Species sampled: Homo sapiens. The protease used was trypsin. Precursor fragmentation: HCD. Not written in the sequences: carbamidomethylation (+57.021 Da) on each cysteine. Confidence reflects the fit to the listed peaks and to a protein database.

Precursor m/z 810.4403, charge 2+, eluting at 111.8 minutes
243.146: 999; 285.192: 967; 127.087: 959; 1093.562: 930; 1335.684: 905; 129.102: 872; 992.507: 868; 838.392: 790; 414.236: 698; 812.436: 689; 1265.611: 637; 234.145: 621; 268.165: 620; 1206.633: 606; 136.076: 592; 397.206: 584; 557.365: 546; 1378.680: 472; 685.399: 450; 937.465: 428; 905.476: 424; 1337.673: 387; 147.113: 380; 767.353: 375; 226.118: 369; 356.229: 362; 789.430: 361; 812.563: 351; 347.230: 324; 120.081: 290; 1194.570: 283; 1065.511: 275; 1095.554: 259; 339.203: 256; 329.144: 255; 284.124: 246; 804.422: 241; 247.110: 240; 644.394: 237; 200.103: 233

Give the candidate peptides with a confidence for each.
(+43.01)-IKELTSTCSPIISK, 0.99

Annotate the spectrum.
a1	129.102
y1	147.113
y2	234.145
b2-NH3	268.165
b2	285.192
y3	347.230
b3-NH3	397.206
b3	414.236
y5	557.365
y6	644.394
y7	804.422
y8	905.476
y9	992.507
y10	1093.562
y11	1206.633
y12	1335.684

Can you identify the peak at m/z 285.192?
The identity of the m/z 285.192 peak is b2: the first 2 residues (IK), charge 1+.

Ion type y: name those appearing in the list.
y1, y2, y3, y5, y6, y7, y8, y9, y10, y11 and y12.

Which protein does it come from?
Heat shock 70 kDa protein 4 (HSPA4, P34932), residues 772 to 785.